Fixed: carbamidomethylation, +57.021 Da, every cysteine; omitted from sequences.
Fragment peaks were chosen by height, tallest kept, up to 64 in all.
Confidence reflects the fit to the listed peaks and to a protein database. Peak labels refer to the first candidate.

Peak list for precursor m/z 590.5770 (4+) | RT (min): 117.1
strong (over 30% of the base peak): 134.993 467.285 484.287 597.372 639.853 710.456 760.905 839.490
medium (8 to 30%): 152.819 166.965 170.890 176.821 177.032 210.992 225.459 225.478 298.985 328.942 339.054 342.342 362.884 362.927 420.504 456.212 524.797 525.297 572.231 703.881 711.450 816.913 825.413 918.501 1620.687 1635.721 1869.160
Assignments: 467.285 [y7++], 484.287 [b4], 524.797 [y8++], 597.372 [b5], 639.853 [y10++], 703.881 [y11++], 710.456 [b6], 760.905 [y12++], 816.913 [y13-NH3++], 839.490 [b7]
Hits: {"IRVDIIENQVMDFRTQLIR": "fairly confident"}
Molecular formula: C103H175N31O30S | Error: -2.2 ppm | Bonds covered: 8 of 18 | Source protein: Glutathione S-transferase Mu 3 (GSTM3, P21266) | Protein positions: 99-117 | Protein's organism: Homo sapiens | Measured neutral mass: 2358.279 Da

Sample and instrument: The sample was prepared from Homo sapiens. Recorded for this sample: strain: HEK293; material: cells; method: affinity purification LC-MS/MS, Q Exactive; treatment: Nematostella GW182 full-length bait. The digestion used trypsin. Method used for fragmentation: HCD.